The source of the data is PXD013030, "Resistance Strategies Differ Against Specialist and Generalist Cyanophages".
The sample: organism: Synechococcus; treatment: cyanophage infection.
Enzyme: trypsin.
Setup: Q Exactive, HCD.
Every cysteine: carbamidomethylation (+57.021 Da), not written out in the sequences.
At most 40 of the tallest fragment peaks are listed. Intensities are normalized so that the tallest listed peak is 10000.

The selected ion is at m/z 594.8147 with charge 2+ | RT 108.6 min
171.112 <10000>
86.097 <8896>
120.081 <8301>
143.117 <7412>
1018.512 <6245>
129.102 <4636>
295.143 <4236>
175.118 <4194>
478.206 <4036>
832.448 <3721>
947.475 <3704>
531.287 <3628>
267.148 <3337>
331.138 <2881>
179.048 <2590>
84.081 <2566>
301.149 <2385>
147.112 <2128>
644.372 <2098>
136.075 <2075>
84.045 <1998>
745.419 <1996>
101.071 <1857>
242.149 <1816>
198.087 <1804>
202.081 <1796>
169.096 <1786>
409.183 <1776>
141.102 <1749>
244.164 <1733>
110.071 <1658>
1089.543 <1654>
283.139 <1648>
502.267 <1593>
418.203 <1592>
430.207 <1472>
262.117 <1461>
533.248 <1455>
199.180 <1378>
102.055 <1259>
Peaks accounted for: 175.118 is y1; 418.203 is y3; 531.287 is y4; 644.372 is y5; 745.419 is y6; 832.448 is y7; 947.475 is y8; 1018.512 is y9; 1089.543 is y10; 171.112 is b2; 242.149 is b3; 143.117 is a2; 84.045 is imm(E-H2O); 86.097 is imm(L/I); 102.055 is imm(E)
Candidates, best first:
- VAADSTILNER 99%
Mods: none; Molecular formula: C49H85N15O19; Mass error: +0.2 ppm; Observed mass: 1187.615 Da